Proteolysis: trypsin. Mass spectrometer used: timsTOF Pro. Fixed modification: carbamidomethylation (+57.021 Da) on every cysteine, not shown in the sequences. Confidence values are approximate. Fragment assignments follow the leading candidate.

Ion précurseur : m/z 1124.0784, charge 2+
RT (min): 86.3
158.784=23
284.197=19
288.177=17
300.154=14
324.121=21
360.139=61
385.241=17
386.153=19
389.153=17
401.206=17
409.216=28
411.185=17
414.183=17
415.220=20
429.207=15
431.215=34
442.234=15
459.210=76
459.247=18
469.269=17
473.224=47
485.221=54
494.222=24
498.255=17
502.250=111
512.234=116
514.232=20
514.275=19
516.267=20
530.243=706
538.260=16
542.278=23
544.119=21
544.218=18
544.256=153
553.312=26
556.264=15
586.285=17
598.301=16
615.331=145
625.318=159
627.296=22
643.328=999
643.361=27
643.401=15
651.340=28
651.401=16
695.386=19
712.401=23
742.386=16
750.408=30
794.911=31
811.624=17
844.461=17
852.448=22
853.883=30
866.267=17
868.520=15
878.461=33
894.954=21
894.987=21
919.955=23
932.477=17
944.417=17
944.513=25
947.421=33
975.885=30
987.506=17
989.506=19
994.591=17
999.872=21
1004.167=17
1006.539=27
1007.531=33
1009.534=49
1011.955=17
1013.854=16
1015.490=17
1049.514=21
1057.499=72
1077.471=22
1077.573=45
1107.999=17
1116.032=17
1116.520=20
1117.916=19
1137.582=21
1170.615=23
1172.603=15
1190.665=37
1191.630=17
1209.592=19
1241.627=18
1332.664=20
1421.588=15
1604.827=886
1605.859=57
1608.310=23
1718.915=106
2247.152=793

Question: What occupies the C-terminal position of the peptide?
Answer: Arginine [R].

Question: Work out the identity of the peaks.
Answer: 409.216 y3 +YAR | 538.260 y4 +E | 651.340 y5 +I | 750.408 y6 +V | 878.461 y7 +Q | 1006.539 y8 +Q | 1077.573 y9 +A | 1190.665 y10 +L | 1604.827 y14 | 894.987 y16 2+ +AI | 944.513 y17 2+ +V | 360.139 b3 +TEE | 459.210 b4 +V | 530.243 b5 +A | 643.328 b6 +I | 1057.499 b10 | 1241.627 b12 +LA | 989.506 y8-NH3 | 512.234 b5-H2O | 625.318 b6-H2O | 431.215 a4 | 502.250 a5 | 615.331 a6 | 2247.152 prec | 284.197 int(VAI) | 300.154 int(EVA) | 415.220 int(TELA)

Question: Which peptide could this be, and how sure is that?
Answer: TEEVAIPSTELAQQVIEYAR
Est. probability: 99%

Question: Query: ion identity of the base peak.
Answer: The peak at m/z 643.328 belongs to b6, i.e. the first 6 residues (TEEVAI), charge 1+.

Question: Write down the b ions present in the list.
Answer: b3, b4, b5, b6, b10 and b12.

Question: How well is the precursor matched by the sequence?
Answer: The calculated m/z comes out at 1124.0788, for an error of -0.4 ppm.

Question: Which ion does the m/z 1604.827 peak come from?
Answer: m/z 1604.827 represents y14, namely the last 14 residues (PSTELAQQVIEYAR), charge 1+.